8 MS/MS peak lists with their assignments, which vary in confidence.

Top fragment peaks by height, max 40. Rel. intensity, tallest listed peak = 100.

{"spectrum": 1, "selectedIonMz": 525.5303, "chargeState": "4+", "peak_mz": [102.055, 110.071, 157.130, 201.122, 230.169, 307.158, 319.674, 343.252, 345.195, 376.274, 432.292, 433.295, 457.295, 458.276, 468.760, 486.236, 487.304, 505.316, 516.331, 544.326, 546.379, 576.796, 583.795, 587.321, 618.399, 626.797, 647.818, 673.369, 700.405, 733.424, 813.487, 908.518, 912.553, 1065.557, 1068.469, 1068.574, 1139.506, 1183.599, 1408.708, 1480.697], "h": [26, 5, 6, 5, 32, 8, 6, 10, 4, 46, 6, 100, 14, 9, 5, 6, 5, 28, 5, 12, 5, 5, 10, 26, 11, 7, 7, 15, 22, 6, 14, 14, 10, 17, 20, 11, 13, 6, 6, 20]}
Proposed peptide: none found

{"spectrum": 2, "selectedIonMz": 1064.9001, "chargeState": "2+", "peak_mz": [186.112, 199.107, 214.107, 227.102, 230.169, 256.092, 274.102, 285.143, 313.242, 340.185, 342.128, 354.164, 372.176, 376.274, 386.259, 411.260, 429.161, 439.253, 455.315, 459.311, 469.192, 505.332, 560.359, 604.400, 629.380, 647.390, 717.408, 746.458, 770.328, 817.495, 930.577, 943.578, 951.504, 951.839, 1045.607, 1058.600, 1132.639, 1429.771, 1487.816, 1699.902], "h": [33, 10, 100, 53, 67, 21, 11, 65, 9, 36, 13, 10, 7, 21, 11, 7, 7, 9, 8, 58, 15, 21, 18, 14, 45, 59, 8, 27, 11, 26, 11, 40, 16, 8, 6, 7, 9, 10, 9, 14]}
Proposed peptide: unknown

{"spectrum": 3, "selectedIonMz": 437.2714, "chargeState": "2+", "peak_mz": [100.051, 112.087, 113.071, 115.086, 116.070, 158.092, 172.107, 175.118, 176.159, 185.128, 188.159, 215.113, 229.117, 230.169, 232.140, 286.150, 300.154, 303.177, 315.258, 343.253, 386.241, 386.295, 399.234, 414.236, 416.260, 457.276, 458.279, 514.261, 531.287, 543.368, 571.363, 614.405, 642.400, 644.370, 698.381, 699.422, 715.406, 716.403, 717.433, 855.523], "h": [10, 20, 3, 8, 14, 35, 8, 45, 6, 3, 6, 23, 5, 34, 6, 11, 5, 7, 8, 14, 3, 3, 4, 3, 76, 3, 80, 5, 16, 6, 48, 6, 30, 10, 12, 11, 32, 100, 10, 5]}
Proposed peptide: no peptide assigned

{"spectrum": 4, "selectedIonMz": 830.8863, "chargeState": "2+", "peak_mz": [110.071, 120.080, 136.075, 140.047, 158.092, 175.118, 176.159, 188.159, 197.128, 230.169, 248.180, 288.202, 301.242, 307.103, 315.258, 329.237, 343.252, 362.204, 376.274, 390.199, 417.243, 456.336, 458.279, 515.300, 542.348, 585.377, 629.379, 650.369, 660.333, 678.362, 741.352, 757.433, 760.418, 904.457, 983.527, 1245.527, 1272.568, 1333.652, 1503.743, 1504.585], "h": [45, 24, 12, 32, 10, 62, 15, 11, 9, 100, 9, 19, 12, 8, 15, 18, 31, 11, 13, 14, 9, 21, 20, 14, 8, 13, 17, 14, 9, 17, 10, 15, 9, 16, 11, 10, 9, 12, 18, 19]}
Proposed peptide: [TMT6plex]-C[Carbamidomethyl]FGFMEQDEIR - 90%
Modified residues: a TMT 6/10/11-plex tag on the N-terminus and carbamidomethylation on C1 | Calculated mass: 1659.7588 Da | Order not fixed by the main ion series: F2-F4, M5-E6, Q7-D8
Fragment annotation:
ion	m/z
tag ion	230.169
y1+	175.118
imm(F)	120.080
y2+	288.202
b1+	390.199
a1+	362.204
b4+	741.352
y1-NH3+	158.092
y5+	660.333
y3+	417.243

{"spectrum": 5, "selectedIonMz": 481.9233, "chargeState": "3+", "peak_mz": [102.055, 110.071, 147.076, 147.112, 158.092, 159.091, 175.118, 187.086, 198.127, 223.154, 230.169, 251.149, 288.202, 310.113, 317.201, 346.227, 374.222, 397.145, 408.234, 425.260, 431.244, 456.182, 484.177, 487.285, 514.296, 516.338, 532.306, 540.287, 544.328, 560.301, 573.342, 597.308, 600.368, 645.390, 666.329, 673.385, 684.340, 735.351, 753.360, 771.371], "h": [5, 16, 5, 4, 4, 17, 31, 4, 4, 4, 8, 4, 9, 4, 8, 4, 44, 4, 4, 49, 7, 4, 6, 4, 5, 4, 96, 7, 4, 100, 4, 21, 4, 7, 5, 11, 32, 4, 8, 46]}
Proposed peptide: [TMT6plex]-SGWISSGDHIR - 99%
Modified residues: a TMT 6/10/11-plex tag on the N-terminus | Calculated mass: 1442.7469 Da | Order not fixed by the main ion series: none
Fragment annotation:
ion	m/z
b3+	560.301
a3+	532.306
y3+	425.260
y7+	771.371
b2+	374.222
y6+	684.340
y1+	175.118
y5+	597.308
imm(W)	159.091
imm(H)	110.071
b4+	673.385
y2+	288.202
y7-H2O+	753.360
tag ion	230.169
b1+	317.201
y4+	540.287
a4+	645.390
y6-H2O+	666.329
int(SGDH)	397.145
a2+	346.227
y3-NH3+	408.234
int(GDH)	310.113
int(HI)	251.149
int(HI-CO)	223.154
y1-NH3+	158.092

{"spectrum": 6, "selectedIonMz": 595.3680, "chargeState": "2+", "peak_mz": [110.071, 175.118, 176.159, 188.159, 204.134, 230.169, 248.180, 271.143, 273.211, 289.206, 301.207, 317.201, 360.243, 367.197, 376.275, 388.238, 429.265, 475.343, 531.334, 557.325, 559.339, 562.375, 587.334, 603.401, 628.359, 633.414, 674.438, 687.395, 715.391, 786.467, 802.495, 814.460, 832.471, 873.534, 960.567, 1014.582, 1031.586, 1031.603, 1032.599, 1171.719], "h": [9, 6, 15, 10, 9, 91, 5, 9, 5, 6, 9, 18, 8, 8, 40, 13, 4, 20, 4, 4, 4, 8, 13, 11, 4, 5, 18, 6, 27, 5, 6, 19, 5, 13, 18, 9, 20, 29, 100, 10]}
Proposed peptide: [TMT6plex]-AQQASVK[TMT6plex] - 90%
Modified residues: a TMT 6/10/11-plex tag on the N-terminus and a TMT 6/10/11-plex tag on K7 | Calculated mass: 1188.7232 Da | Order not fixed by the main ion series: none
Fragment annotation:
ion	m/z
tag ion	230.169
y1+	376.275
b5+	715.391
y2+	475.343
b6+	814.460
b1+	301.207
y3+	562.375
a5+	687.395
a1+	273.211
y4+	633.414
a6+	786.467
b3+	557.325
b4+	628.359
b2+	429.265
Further peaks fit a co-eluting peptide: [TMT6plex]-SAQAQVK[TMT6plex], charge 2, m/z 595.37; its peaks: b2+ 388.238, b4+ 587.334, y3+ 603.401, y4+ 674.438, y5+ 802.495, y6+ 873.534

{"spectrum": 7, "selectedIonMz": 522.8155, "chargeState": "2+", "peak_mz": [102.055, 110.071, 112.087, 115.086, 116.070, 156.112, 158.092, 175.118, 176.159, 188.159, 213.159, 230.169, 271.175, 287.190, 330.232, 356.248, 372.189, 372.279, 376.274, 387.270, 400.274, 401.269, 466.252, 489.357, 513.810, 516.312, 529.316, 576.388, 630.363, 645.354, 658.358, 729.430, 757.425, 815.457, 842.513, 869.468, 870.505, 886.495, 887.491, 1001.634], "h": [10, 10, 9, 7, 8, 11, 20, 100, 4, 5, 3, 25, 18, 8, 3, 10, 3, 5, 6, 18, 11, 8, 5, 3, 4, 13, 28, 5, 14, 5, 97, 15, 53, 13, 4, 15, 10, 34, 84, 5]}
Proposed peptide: [TMT6plex]-GLEEVLR - 85%
Modified residues: a TMT 6/10/11-plex tag on the N-terminus | Calculated mass: 1043.6178 Da | Order not fixed by the main ion series: none
Fragment annotation:
ion	m/z
y1+	175.118
b4+	658.358
b5+	757.425
b3+	529.316
tag ion	230.169
y1-NH3+	158.092
y3+	387.270
y2-NH3+	271.175
a5+	729.430
a4+	630.363
y4+	516.312
b2+	400.274
b6+	870.505
imm(E)	102.055
imm(R-NH3)	112.087
b1+	287.190
y5+	645.354
a2+	372.279
parent-H2O++	513.810
a6+	842.513
int(VL)	213.159

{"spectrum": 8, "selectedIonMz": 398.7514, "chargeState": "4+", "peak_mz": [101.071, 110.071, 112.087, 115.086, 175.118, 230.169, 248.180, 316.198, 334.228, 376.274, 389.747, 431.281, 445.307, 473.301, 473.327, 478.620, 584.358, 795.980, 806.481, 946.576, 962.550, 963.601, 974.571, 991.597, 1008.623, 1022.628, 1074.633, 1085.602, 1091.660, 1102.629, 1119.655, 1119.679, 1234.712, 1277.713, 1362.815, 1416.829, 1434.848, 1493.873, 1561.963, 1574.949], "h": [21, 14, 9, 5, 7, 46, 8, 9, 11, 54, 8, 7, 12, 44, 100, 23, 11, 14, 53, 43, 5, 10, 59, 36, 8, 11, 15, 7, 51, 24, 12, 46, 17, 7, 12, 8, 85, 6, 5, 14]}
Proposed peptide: [TMT6plex]-SRPPRPAQPK[TMT6plex] - 65%
Fragment annotation:
ion	m/z
y2+	473.327
b7-NH3+	974.571
y1+	376.274
b5-NH3+	806.481
a8+	1091.660
y8+	1119.679
tag ion	230.169
b2+	473.301
b7+	991.597
b8-NH3+	1102.629
imm(Q)	101.071
b8+	1119.655
a2+	445.307
y3-NH3+	584.358
y7+	1022.628
a7+	963.601
imm(R-NH3)	112.087

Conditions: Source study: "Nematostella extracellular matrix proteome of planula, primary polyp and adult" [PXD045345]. The sample comes from Nematostella vectensis. Mesoglea decellularized with N-lauryl-sarcosinate and water washes; proteins solubilized in 1 M DTT at 90 °C, TCA precipitated, SP3 trypsin digestion, TMT10plex labelling pooled as TMT9plex, offline high pH RP fractionation, LC-MS/MS on Q Exactive. For digestion, trypsin was used. The spectra were recorded on Q Exactive.